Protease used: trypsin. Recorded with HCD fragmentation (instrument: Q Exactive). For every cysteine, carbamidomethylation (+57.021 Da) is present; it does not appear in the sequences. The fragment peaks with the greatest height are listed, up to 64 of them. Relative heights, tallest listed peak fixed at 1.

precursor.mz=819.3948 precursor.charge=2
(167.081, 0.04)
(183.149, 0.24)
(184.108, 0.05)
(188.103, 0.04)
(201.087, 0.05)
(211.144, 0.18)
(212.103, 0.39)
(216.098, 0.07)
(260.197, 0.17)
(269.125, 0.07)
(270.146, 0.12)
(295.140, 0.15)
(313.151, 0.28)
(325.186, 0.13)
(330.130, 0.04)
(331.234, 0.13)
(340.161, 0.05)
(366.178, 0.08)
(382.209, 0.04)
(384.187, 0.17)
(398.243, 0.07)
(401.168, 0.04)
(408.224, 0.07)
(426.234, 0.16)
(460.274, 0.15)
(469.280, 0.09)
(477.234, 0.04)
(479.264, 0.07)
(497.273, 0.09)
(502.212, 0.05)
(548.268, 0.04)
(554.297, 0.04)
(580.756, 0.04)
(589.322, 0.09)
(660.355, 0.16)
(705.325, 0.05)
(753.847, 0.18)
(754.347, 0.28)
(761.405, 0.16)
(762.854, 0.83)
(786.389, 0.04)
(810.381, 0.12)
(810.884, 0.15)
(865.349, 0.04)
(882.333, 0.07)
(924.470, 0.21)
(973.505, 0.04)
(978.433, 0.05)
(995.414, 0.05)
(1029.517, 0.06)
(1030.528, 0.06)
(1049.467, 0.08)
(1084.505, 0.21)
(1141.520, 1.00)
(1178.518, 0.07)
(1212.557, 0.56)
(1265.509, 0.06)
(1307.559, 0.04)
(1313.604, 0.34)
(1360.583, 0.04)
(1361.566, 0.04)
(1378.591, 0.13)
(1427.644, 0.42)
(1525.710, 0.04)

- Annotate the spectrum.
  a(2) at 183.15, internal PN-CO at 184.11, internal NT-CO at 188.10, internal AE at 201.09, b(2) at 211.14, internal PN at 212.10, internal NT at 216.10, y(2) at 260.20, internal PNT-H2O at 295.14, internal PNT at 313.15, b(3) at 325.19, internal AEE at 330.13, y(3) at 331.23, internal PNTA at 384.19, a(4) at 398.24, internal AEEA at 401.17, b(4)-H2O at 408.22, b(4) at 426.23, y(4) at 460.27, a(5) at 469.28, b(5)-H2O at 479.26, b(5) at 497.27, b(6) at 554.30, y(5) at 589.32, y(6) at 660.36, y(13)-H2O 2+ at 705.33, y(14)-H2O 2+ at 753.85, y(14)-NH3 2+ at 754.35, y(7) at 761.41, y(14) 2+ at 762.85, prec-H2O 2+ at 810.38, prec-NH3 2+ at 810.88, y(8) at 924.47, b(9) at 978.43, b(10) at 1049.47, y(9) at 1084.51, y(10) at 1141.52, b(11) at 1178.52, y(11) at 1212.56, b(12) at 1307.56, y(12) at 1313.60, b(13)-H2O at 1360.58, b(13)-NH3 at 1361.57, b(13) at 1378.59, y(13) at 1427.64

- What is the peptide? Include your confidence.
  LPNTAGCYTAEEAIK (99%)

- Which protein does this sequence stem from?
  Thiazole synthase (thiG, O67926), residues 78 to 92.